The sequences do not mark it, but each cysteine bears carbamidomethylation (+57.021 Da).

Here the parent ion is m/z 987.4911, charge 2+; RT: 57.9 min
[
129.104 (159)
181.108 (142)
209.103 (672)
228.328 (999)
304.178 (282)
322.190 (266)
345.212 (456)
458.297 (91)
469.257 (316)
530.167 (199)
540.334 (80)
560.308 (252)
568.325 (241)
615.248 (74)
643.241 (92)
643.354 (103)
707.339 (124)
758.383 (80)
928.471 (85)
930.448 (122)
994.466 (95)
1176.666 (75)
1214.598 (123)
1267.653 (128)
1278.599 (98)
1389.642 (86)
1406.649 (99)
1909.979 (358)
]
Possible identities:
1) HALFVQGNLTADM(ox)PSGTAK - 90%
Modified residues: oxidation on M13
Calculated mass: 1972.9677 Da
Precursor error: -0.0 ppm
Matched intensity: 56%
Source protein: Transferrin binding protein-like solute binding protein (NCTC10529_01231, A0AAX2J3T2)
Location: 184-202
Observed mass: 1972.968 Da
Order not fixed by the main ion series: H1-A2, G7-L9, T10-D12, P14-K19
Fragment annotation: y1-H2O = 129.104; a2 = 181.108; b2 = 209.103; b3-H2O = 304.178; b3 = 322.190; b4 = 469.257; a5 = 540.334; y6 = 560.308; b5 = 568.325; y7 = 707.339; y10-CH4SO = 930.448; y10 = 994.466; y13-CH4SO = 1214.598; b12 = 1267.653; y13 = 1278.599; y14-NH3 = 1389.642; y14 = 1406.649

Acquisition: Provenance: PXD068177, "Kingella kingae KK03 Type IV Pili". The analysed material came from Kingella kingae PYKK081. Conditions of this sample: strain: KK03; genotype: wild type; material: purified type IV pili; medium: chocolate agar. Proteolysis: trypsin. Instrument of acquisition: Orbitrap Exploris 480.